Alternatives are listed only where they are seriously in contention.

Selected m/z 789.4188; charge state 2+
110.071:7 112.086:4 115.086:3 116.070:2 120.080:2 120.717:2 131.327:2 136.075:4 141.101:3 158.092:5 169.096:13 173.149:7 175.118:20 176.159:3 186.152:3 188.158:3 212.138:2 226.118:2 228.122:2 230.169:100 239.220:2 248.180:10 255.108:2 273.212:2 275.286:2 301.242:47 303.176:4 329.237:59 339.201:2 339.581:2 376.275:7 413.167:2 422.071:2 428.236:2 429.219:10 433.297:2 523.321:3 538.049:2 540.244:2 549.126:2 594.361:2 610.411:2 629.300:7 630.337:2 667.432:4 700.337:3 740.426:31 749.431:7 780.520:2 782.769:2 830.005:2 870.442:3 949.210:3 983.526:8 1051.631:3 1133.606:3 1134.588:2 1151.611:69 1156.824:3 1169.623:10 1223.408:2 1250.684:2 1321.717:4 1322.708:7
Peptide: (+229.16)-VPALGLAAEGS(+79.97)QR
Reliability: very strong
Close rivals: none
Bond coverage: 7 of 12
Protein's organism: Chlamydomonas reinhardtii
Fragment matches:
110.071 7 unknown
112.086 4 immonium R-NH3
115.086 3 unknown
116.070 2 unknown
120.080 2 unknown
120.717 2 unknown
131.327 2 unknown
136.075 4 unknown
141.101 3 internal PA-CO
158.092 5 y1-NH3
169.096 13 internal PA
173.149 7 unknown
175.118 20 y1
176.159 3 unknown
186.152 3 unknown
188.158 3 unknown
212.138 2 unknown
226.118 2 unknown
228.122 2 unknown
230.169 100 whole tag
239.220 2 unknown
248.180 10 unknown
255.108 2 unknown
273.212 2 unknown
275.286 2 unknown
301.242 47 a1
303.176 4 y2
329.237 59 b1
339.201 2 internal PALG
339.581 2 unknown
376.275 7 unknown
413.167 2 unknown
422.071 2 unknown
428.236 2 unknown
429.219 10 y4-H3PO4
433.297 2 unknown
523.321 3 internal PALGLA
538.049 2 unknown
540.244 2 unknown
549.126 2 unknown
594.361 2 unknown
610.411 2 b4
629.300 7 y6-H3PO4
630.337 2 unknown
667.432 4 b5
700.337 3 y7-H3PO4
740.426 31 p-H3PO4(2+)
749.431 7 unknown
780.520 2 b6
782.769 2 unknown
830.005 2 unknown
870.442 3 y9-H3PO4
949.210 3 unknown
983.526 8 y10-H3PO4
1051.631 3 b9
1133.606 3 unknown
1134.588 2 unknown
1151.611 69 y12-H3PO4
1156.824 3 unknown
1169.623 10 unknown
1223.408 2 unknown
1250.684 2 unknown
1321.717 4 unknown
1322.708 7 unknown

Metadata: Source organism: Chlamydomonas reinhardtii. Sample conditions: method: TMT 6-plex, Q Exactive Plus. For digestion, trypsin was used. Fragmentation was carried out by HCD.